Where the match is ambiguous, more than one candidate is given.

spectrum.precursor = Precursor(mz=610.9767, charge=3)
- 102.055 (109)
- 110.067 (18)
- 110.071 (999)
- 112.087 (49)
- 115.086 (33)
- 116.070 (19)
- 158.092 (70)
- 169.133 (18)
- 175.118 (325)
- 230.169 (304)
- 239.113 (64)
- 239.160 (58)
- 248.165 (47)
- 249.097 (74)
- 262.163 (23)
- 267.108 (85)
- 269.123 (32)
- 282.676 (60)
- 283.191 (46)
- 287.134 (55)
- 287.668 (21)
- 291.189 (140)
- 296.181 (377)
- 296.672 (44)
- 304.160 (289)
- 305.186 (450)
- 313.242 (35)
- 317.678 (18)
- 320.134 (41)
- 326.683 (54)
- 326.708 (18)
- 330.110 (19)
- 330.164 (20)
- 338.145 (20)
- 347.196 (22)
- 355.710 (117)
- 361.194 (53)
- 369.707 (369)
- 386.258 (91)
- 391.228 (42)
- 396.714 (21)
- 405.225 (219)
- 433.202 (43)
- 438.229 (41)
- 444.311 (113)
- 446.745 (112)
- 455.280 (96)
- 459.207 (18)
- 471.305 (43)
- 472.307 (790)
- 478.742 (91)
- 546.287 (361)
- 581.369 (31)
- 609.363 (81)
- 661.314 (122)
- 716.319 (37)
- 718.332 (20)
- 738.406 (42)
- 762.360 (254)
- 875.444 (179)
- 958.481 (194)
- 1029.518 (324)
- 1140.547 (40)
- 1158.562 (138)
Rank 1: NK[TMT6plex]HEAM[Oxidation]ITDLEER (0.99)
Mods: a TMT 6/10/11-plex tag on K2 and oxidation on M6
Chemical formula: C73[13C]4H128N21[15N]O27S
Calculated monoisotopic mass: 1829.9145 Da
Precursor error: -3.4 ppm
Explained intensity: 85%
Backbone bonds with an ion: 11 of 12
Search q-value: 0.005
Protein: Myosin-9 (MYH9, P35579)
Protein positions: 1023-1035
Residues the ladder does not order: N1-K2
Matched peaks: [(102.055, "immonium E"), (110.071, "immonium H"), (112.087, "immonium R-NH3"), (158.092, "y1-NH3"), (175.118, "y1"), (230.169, "intact tag"), (239.113, "int(HE-CO)"), (249.097, "int(HE-H2O)"), (267.108, "int(HE)"), (287.134, "y2-NH3"), (296.181, "b3-H2O(2+)"), (296.672, "b3-NH3(2+)"), (304.160, "y2"), (305.186, "b3(2+)"), (320.134, "int(HEA-H2O)"), (330.164, "int(ITD)"), (338.145, "int(HEA)"), (361.194, "b4-NH3(2+)"), (369.707, "b4(2+)"), (396.714, "b5-NH3(2+)"), (405.225, "b5(2+)"), (433.202, "y3"), (438.229, "y7(2+)"), (444.311, "a2"), (455.280, "b2-NH3"), (459.207, "int(TDLE)"), (472.307, "b2"), (478.742, "b6(2+)"), (546.287, "y4"), (581.369, "a3"), (609.363, "b3"), (661.314, "y5"), (738.406, "b4"), (762.360, "y6"), (875.444, "y7"), (958.481, "y8-CH4SO"), (1029.518, "y9-CH4SO"), (1158.562, "y10-CH4SO")]

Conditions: Source species: Homo sapiens. Cells lysed in RapiGest/HEPES, reduced (DTT), alkylated (iodoacetamide), two-step trypsin digestion, iST desalting, TMT-10plex labelling, high-pH reversed-phase fractionation; nanoLC C18 on Q Exactive Plus, DDA top-10. Conditions of this sample: strain: A549; material: cells; time: 3 days after transfection; medium: DMEM with 10% fetal calf serum; mixed conditions: siControl and siKMT9alpha knock-down, 4 replicates each. For digestion, trypsin was used. Frag. method: HCD.